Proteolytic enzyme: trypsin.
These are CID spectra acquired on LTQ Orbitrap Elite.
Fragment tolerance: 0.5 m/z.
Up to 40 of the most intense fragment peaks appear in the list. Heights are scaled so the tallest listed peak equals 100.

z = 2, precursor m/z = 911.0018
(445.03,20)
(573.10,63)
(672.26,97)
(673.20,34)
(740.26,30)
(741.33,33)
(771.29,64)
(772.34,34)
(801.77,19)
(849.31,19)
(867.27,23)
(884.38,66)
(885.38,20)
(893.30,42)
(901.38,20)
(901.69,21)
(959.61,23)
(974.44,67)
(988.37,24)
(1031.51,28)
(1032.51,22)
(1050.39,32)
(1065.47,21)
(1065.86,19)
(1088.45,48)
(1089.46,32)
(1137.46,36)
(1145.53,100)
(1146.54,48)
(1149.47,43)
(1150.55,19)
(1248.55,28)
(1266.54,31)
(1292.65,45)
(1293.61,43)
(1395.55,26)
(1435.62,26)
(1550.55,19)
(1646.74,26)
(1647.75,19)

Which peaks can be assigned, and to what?
445.03 -> y4, 573.10 -> y5, 672.26 -> y6, 771.29 -> y7, 884.38 -> y8, 1031.51 -> y9, 1088.45 -> y10, 1145.53 -> y11, 1292.65 -> y12, 1050.39 -> b11, 1149.47 -> b12, 1248.55 -> b13, 1646.74 -> b17, 867.27 -> y8-NH3, 901.69 -> precursor-H2O^2, 673.20 -> y6+i, 772.34 -> y7+i, 885.38 -> y8+i, 1032.51 -> y9+i, 1089.46 -> y10+i, 1146.54 -> y11+i, 1150.55 -> b12+i, 1293.61 -> y12+i, 1647.75 -> b17+i

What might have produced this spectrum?
AIATTAFGGFLVVQQAAR (confidence 99%)

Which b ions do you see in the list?
b11, b12, b13 and b17.

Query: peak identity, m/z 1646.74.
At m/z 1646.74: b17, corresponding to the first 17 residues (AIATTAFGGFLVVQQAA), charge 1+.

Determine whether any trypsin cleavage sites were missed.
No, none.